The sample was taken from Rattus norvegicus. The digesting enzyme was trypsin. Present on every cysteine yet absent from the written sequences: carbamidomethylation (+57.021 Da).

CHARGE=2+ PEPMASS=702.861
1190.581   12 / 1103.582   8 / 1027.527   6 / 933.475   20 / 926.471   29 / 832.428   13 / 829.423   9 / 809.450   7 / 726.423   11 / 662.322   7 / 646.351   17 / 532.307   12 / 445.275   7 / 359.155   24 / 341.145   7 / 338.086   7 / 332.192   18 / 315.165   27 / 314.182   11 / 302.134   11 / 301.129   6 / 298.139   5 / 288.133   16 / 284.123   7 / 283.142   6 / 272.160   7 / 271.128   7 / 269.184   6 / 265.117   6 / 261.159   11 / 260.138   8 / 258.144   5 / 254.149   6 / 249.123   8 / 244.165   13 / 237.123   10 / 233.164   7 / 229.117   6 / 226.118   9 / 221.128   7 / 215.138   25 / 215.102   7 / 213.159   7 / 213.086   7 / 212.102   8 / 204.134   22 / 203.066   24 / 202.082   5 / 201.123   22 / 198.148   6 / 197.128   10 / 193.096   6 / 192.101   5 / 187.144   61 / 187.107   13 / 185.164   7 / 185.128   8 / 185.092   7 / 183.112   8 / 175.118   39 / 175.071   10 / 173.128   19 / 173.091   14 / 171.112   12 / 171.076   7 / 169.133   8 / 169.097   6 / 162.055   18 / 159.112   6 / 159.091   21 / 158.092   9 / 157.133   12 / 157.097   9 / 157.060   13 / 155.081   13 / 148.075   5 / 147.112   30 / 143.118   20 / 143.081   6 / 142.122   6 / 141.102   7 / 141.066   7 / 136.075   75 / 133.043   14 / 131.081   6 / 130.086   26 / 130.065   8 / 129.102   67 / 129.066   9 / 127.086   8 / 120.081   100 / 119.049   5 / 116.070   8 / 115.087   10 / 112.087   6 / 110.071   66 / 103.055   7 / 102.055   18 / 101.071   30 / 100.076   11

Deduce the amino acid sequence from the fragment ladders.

The precursor at m/z 702.861, charge 2+, has a neutral mass of 1403.707 Da.

y ions, from the C-terminus, starting at water plus a proton (19.018):
y1 147.112: +128.094 = K
y2 204.134: +57.022 = G
y3 332.192: +128.058 = Q
y4 445.275: +113.083 = L/I
y5 532.307: +87.032 = S
y6 646.351: +114.044 = N
y7 832.428: +186.077 = W
y8 933.475: +101.047 = T
y10 1103.582: +170.107 = a gap, perhaps A + V, or G + L/I
Spacing between the final y ion and MH+: 301.13 = a stretch of undetermined residues

b series from the N-terminal end, starting value H+ (1.007):
b2 203.066: +202.059 = a gap, perhaps A + M, or D + S
b3 302.134: +99.068 = V
b4 359.155: +57.021 = G

The complement of y 933.475 lies 113.09 from b 359.155: L/I

So far the sequence reads <202.059>VGLTWNSLQGK, with masses in place of the unread parts. Leu and Ile weigh the same, so both are written L.

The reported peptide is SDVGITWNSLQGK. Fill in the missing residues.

SD weighs 202.059, for the gap of 202.059.
Calculated mass 1403.704 Da; observed 1403.707 Da.

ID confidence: 99%
Annotated peaks:
147.112  y1
204.134  y2
332.192  y3
445.275  y4
532.307  y5
646.351  y6
832.428  y7
933.475  y8
1103.582  y10
203.066  b2
302.134  b3
359.155  b4
129.102  y1-H2O
130.086  y1-NH3
187.107  y2-NH3
314.182  y3-H2O
315.165  y3-NH3
284.123  b3-H2O
341.145  b4-H2O
175.071  a2
254.149  internal GIT-H2O
272.160  internal GIT
101.071  immonium Q
159.091  immonium W